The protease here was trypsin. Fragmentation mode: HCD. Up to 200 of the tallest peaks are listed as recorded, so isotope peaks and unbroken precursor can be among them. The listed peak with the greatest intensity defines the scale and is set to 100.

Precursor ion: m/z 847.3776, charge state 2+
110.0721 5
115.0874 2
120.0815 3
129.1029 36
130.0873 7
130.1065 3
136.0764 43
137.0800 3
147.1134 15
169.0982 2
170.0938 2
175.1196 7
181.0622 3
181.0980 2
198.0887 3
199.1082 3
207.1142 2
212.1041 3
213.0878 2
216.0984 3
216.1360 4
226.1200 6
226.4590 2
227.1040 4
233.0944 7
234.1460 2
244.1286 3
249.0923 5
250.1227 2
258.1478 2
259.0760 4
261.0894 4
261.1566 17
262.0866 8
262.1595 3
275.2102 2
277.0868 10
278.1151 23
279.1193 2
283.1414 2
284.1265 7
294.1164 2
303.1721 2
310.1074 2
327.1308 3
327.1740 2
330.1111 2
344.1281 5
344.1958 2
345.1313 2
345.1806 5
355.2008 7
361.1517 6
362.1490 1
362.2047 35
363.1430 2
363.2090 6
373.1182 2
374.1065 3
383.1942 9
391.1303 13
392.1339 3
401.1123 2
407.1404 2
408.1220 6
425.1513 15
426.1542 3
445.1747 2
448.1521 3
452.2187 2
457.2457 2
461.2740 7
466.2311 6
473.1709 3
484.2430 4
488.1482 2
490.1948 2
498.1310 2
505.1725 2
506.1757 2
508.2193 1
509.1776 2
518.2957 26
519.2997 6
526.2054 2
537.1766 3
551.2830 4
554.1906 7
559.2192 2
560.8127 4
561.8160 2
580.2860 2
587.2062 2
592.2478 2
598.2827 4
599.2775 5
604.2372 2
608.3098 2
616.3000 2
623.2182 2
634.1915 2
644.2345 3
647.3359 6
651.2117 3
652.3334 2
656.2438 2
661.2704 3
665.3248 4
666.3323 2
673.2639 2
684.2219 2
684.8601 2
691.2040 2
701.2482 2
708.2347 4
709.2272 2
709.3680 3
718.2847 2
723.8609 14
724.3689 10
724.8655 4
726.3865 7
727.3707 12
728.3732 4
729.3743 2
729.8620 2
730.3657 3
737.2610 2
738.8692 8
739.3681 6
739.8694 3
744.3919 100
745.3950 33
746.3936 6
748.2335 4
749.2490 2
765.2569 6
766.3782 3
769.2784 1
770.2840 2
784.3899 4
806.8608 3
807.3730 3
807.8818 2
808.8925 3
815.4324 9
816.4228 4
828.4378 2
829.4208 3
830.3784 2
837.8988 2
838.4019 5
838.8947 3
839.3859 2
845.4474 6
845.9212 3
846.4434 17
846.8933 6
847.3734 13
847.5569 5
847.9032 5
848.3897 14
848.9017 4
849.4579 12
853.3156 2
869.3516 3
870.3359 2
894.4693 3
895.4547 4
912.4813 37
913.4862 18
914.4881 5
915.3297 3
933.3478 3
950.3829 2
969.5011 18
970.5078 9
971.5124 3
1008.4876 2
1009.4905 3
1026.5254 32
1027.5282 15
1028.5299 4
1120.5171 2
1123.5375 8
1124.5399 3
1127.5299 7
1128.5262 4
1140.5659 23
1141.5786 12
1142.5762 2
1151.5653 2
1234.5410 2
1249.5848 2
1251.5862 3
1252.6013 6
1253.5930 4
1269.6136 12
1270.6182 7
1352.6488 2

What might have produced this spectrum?
#1 YNM(ox)ENGGPAPEGVTNK, 0.99

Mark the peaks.
129.1029 is y1-H2O+, 130.0873 is y1-NH3+, 130.1065 is y1-H2O+ M+1, 136.0764 is Imm-Y, 137.0800 is Imm-Y M+1, 147.1134 is y1+, 169.0982 is internal PA, 198.0887 is internal TN-H2O, 199.1082 is internal PE-CO, 212.1041 is internal GGP, 216.0984 is internal TN, 226.1200 is internal GPA, 227.1040 is internal PE, 244.1286 is y2-NH3+, 249.0923 is internal M(ox)E-CO, 250.1227 is a2+, 258.1478 is internal GVT, 259.0760 is internal M(ox)E-H2O, 261.0894 is b2-NH3+, 261.1566 is y2+, 262.0866 is internal NM(ox), 262.1595 is y2+ M+1, 277.0868 is internal M(ox)E, 278.1151 is b2+, 279.1193 is b2+ M+1, 283.1414 is internal GGPA, 284.1265 is internal PEG, 344.1958 is y3-H2O+, 345.1806 is y3-NH3+, 361.1517 is b3-CH4SO+, 362.2047 is y3+, 363.2090 is y3+ M+1, 373.1182 is internal NM(ox)E-H2O, 383.1942 is internal PEGV, 391.1303 is internal NM(ox)E, 392.1339 is internal NM(ox)E M+1, 407.1404 is b3-H2O+, 408.1220 is b3-NH3+, 425.1513 is b3+, 426.1542 is b3+ M+1, 448.1521 is internal M(ox)ENG, 452.2187 is internal PAPEG, 461.2740 is y4+, 484.2430 is internal PEGVT, 490.1948 is b4-CH4SO+, 505.1725 is internal NM(ox)EN, 506.1757 is internal NM(ox)EN M+1, 518.2957 is y5+, 519.2997 is y5+ M+1, 551.2830 is internal PAPEGV, 554.1906 is b4+, 598.2827 is internal PEGVTN, 604.2372 is b5-CH4SO+, 647.3359 is y6+, 651.2117 is b5-NH3+, 708.2347 is b6-NH3+, 718.2847 is b7-CH4SO+, 726.3865 is y7-H2O+, 727.3707 is y7-NH3+, 728.3732 is y7-NH3+ M+1, 729.3743 is y7-NH3+ M+2, 744.3919 is y7+, 745.3950 is y7+ M+1, 746.3936 is y7+ M+2, 765.2569 is b7-NH3+, 815.4324 is y8+, 894.4693 is y9-H2O+, 895.4547 is y9-NH3+, 912.4813 is y9+, 913.4862 is y9+ M+1, 914.4881 is y9+ M+2, 933.3478 is b9-NH3+, 969.5011 is y10+, 970.5078 is y10+ M+1, 971.5124 is y10+ M+2, 1009.4905 is y11-NH3+, 1026.5254 is y11+, 1027.5282 is y11+ M+1, 1028.5299 is y11+ M+2, 1123.5375 is y12-NH3+, 1124.5399 is y12-NH3+ M+1, 1140.5659 is y12+, 1141.5786 is y12+ M+1, 1142.5762 is y12+ M+2, 1269.6136 is y13+, 1270.6182 is y13+ M+1, 1352.6488 is y14-CH4SO+

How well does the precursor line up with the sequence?
Compared with the calculated m/z (847.3780), the error amounts to -0.4 ppm.

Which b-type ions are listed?
b2, b3 and b4.